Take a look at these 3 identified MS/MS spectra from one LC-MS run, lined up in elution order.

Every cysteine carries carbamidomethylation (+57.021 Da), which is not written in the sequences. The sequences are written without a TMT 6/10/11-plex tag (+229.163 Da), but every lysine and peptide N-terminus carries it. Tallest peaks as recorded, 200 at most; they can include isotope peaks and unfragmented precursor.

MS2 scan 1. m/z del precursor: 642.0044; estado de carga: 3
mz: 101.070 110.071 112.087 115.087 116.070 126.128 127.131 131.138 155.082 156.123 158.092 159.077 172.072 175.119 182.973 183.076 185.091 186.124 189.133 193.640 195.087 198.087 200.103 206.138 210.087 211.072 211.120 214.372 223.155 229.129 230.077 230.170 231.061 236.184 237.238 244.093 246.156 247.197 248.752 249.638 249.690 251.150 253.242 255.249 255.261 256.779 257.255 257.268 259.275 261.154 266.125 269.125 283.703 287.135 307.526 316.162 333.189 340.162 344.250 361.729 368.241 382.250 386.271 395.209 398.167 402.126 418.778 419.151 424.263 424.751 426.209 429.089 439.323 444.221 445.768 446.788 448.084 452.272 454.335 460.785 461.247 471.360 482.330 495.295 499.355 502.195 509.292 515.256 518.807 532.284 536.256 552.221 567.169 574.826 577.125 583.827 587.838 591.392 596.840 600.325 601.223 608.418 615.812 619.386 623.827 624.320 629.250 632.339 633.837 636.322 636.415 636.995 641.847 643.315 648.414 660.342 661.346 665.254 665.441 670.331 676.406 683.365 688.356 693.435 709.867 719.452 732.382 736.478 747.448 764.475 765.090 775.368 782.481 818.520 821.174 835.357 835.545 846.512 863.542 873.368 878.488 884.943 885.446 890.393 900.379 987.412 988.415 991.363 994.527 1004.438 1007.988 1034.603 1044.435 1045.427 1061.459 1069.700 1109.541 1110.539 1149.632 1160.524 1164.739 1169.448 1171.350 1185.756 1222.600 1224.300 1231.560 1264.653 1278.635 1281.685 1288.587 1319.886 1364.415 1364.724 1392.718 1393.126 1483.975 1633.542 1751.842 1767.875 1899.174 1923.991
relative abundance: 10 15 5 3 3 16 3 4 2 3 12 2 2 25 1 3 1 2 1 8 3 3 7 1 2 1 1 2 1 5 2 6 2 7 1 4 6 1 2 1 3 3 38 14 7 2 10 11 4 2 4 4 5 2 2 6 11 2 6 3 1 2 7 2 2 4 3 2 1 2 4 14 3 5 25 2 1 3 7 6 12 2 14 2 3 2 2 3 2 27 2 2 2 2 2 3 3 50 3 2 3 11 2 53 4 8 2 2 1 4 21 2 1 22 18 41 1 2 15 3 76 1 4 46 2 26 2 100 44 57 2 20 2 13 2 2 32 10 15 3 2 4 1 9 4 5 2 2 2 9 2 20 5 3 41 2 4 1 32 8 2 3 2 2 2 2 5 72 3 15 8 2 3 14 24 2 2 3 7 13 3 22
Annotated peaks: 175.119 y1, 246.156 y2, 333.189 y3, 461.247 y4, 532.284 y5, 660.342 y6, 775.368 y7, 890.393 y8, 1004.438 y9, 1061.459 y10, 1160.524 y11, 1231.560 y12, 1288.587 y13, 386.271 b1, 193.640 b1++, 499.355 b2, 636.415 b3, 693.435 b4, 764.475 b5, 863.542 b6, 460.785 b7++, 1034.603 b8, 1149.632 b9, 1264.653 b10, 1392.718 b11, 732.382 b12++, 158.092 y1-NH3, 229.129 y2-NH3, 316.162 y3-NH3, 444.221 y4-NH3, 515.256 y5-NH3, 873.368 y8-NH3, 987.412 y9-NH3, 1044.435 y10-NH3, 482.330 b2-NH3, 619.386 b3-NH3, 676.406 b4-NH3, 747.448 b5-NH3, 846.512 b6-NH3, 452.272 b7-NH3++, 509.292 b8-NH3++, 623.827 b10-H2O++, 624.320 b10-NH3++, 688.356 b11-NH3++, 471.360 a2, 608.418 a3, 665.441 a4, 736.478 a5, 835.545 a6, 1364.724 a11, 636.322 parent-NH3+++, 1923.991 parent, 159.077 int SA, 172.072 int GN, 195.087 int HG, 200.103 int QA, 223.155 int LH-CO, 230.077 int ND, 231.061 int DD, 244.093 int DQ, 251.150 int LH, 266.125 int HGA, 269.125 int AQS-H2O, 287.135 int AQS, 402.126 int GNDD, 101.070 Q immonium, 110.071 H immonium, 112.087 R-NH3 immonium, 230.170 whole tag, 126.128 tag reporter, 127.131 tag reporter, 131.138 tag reporter, 661.346 y6 M+1, 988.415 y9-NH3 M+1
Call: RLHGAVGNDDQAQSAR (prob. 99%)
Modifications: only the fixed ones
Monoisotopic mass: 1922.9874 Da

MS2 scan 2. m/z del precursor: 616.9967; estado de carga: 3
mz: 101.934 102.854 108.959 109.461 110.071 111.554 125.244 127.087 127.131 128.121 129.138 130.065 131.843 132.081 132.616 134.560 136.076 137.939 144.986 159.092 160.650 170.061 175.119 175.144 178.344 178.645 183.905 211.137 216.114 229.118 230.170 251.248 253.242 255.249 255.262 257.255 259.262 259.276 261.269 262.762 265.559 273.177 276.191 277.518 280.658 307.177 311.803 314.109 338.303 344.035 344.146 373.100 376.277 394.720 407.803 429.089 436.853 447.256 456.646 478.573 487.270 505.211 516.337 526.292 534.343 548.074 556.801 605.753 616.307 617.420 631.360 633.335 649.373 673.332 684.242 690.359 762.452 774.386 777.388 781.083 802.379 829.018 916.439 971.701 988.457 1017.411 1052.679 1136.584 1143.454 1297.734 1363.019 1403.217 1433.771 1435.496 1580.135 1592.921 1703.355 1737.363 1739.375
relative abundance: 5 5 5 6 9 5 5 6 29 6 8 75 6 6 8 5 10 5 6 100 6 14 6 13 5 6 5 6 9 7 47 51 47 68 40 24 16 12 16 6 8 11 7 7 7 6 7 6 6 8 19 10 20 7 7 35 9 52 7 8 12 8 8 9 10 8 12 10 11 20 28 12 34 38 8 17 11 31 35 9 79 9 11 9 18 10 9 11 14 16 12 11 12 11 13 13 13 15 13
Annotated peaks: 376.277 y1, 534.343 y3, 649.373 y4, 762.452 y5, 487.270 b2, 673.332 b4, 802.379 b5, 988.457 b6, 516.337 y3-H2O, 631.360 y4-H2O, 526.292 b3-H2O, 774.386 a5, 159.092 W immonium, 230.170 whole tag, 127.131 tag reporter, 128.121 tag reporter, 129.138 tag reporter
Call: QEGEEWVLN(+0.98)GTK (prob. 90%)
Modifications: deamidation on N9
Monoisotopic mass: 1847.9671 Da

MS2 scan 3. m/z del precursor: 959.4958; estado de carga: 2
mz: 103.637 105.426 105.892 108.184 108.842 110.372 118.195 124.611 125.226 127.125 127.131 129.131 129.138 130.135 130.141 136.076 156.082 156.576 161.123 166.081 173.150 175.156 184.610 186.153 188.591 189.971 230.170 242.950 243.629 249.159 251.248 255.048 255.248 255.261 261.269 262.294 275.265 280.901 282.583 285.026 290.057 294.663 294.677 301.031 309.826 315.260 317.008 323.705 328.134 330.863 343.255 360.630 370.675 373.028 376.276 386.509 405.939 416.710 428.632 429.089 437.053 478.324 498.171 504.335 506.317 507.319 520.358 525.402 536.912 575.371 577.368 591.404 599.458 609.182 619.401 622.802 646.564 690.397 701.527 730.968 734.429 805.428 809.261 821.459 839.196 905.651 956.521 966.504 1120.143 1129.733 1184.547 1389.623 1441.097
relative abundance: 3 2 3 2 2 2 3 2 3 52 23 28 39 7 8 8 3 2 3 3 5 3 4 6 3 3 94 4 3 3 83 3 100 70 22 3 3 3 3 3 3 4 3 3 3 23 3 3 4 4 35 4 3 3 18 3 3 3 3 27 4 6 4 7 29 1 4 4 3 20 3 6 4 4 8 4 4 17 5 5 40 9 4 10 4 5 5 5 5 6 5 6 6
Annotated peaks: 376.276 y1, 504.335 y2, 575.371 y3, 690.397 y4, 805.428 y5, 343.255 b1, 506.317 b2, 619.401 b3, 734.429 b4, 821.459 b5, 966.504 b6-H2O, 315.260 a1, 478.324 a2, 591.404 a3, 136.076 Y immonium, 230.170 whole tag, 127.125 tag reporter, 127.131 tag reporter, 129.131 tag reporter, 129.138 tag reporter, 130.135 tag reporter, 130.141 tag reporter, 507.319 b2 M+1
Call: LYIDSYEN(+0.98)DAQK (prob. 90%)
Modifications: deamidation on N8
Monoisotopic mass: 1916.9773 Da

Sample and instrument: The sample was taken from Cyprinodon variegatus. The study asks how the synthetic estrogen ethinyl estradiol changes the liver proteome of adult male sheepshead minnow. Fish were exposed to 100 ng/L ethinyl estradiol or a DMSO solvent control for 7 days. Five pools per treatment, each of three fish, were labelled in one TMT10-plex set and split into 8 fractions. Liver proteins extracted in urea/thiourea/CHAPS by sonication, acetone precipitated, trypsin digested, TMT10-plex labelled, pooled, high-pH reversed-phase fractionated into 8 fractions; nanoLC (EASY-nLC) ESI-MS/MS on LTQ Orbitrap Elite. Conditions of this sample: run type: fraction series; material: liver; sex: male; TMT mix: 5 ethinyl estradiol 100 ng/L pools and 5 solvent control (DMSO) pools; time: 7 days exposure. The digestion used trypsin. Mass spectrometer used: LTQ Orbitrap Elite.